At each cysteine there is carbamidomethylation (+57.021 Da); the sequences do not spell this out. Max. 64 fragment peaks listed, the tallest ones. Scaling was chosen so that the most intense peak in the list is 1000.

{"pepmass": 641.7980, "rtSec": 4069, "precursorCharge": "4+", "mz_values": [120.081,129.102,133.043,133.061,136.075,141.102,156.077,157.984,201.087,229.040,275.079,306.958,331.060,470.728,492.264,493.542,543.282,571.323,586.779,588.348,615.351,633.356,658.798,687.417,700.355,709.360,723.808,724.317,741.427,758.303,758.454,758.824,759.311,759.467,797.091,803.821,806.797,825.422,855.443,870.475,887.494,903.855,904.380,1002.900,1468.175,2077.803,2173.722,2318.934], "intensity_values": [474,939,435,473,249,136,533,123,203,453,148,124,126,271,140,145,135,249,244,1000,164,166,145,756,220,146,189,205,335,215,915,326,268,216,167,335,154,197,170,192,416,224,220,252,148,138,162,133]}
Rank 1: PKHEFSVDMTCGGCAEAVSRVLN
Estimated confidence: very high, 98%
Mods: only the fixed ones
Formula: C106H170N32O36S3
Calculated monoisotopic mass: 2563.1618 Da
Matched intensity: 52%
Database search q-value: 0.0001
From protein: Copper transport protein ATOX1 (ATOX1, O00244)
Protein positions: 2-24
Observed mass: 2563.163 Da
Assigned peaks:
m/z 120.081: immonium F
m/z 133.043: immonium C(cam)
m/z 133.061: y1
m/z 201.087: internal AE
m/z 275.079: internal CGG
m/z 470.728: b8^2+
m/z 492.264: b4
m/z 571.323: y5-NH3
m/z 586.779: b10^2+
m/z 588.348: y5
m/z 687.417: y6
m/z 723.808: b13^2+
m/z 741.427: y7-NH3
m/z 758.454: y7
m/z 803.821: b14^2+
m/z 825.422: b7
m/z 870.475: y8-NH3
m/z 887.494: y8
m/z 903.855: b16^2+

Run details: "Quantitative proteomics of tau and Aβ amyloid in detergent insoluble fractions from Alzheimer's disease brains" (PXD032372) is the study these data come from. Sample species: Homo sapiens. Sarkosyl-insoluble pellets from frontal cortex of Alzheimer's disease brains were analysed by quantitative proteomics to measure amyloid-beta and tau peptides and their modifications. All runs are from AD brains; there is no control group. The sample: material: frontal cortex; clinical group: Alzheimer's disease. Proteins were digested with Lys-N. Peptides were fragmented with HCD and the spectra were recorded on Orbitrap Eclipse.